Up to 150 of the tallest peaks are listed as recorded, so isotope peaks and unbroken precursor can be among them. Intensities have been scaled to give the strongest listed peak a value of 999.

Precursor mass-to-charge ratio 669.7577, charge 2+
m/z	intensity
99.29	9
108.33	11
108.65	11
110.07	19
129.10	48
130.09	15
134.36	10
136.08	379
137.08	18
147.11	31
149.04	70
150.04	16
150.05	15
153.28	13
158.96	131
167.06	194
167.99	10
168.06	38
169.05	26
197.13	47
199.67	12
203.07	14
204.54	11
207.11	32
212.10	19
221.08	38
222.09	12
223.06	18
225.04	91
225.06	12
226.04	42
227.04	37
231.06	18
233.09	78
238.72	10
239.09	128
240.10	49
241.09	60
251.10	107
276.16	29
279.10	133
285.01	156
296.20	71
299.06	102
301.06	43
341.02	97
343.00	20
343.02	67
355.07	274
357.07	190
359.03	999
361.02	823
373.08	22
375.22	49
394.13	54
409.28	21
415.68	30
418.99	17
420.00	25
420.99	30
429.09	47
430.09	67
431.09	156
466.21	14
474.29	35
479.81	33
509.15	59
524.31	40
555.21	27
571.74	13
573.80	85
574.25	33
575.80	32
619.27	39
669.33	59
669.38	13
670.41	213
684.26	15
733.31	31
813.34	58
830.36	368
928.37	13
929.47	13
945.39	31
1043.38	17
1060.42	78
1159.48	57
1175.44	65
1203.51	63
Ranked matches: {"YDDDPNNNDEK": 0.99}
Modified residues: none
Molecular formula: C53H75N15O26
Calculated monoisotopic mass: 1337.5008 Da
Precursor error: +0.1 ppm
Cleavages seen: 8 of 10
Fragment assignments:
- 136.08: Y immonium
- 830.36: y7
- 279.10: b2
- 251.10: a2
- 1060.42: y9
- 1175.44: y10
- 509.15: b4
- 813.34: y7-NH3
- 394.13: b3
- 129.10: y1-H2O
- 619.27: y5
- 733.31: y6
- 945.39: y8
- 147.11: y1
- 415.68: y7^2+
- 276.16: y2
- 555.21: PNNND internal
- 137.08: Y immonium isotope
- 1043.38: y9-NH3
- 130.09: y1-NH3
- 684.26: PNNNDE internal
- 928.37: y8-NH3

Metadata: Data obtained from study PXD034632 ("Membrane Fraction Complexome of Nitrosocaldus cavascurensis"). Sample organism: Candidatus Nitrosocaldus cavascurensis. Sample details: material: cell membrane fraction; medium: freshwater medium with 1 mM ammonium chloride and 1 mM pyruvate; setting: bioreactor batch culture at 68 °C, pH 7.0; extract: n-dodecyl-beta-D-maltoside solubilized membrane proteins, blue-native PAGE gel bands. Digestion of the proteins employed trypsin. The measurements were made on Q Exactive HF. Fragment peaks have been charge-reduced to 1+ wherever their charge could be determined.